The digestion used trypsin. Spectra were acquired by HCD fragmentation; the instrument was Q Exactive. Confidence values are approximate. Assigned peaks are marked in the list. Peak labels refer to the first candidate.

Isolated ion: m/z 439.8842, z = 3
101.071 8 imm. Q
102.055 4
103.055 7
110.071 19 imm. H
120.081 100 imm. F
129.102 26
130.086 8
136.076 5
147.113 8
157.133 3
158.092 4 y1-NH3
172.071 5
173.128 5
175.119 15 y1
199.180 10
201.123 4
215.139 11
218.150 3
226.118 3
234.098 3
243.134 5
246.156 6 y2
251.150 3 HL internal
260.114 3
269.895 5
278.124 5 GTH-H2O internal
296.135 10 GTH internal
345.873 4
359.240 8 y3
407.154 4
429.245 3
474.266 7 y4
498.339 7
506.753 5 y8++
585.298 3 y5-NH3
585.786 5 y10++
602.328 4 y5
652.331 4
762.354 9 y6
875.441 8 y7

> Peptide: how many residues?
11 residues in total.

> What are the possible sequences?
FGTHLC(cam)QDLAR
ID confidence: 99%
Alternatives: -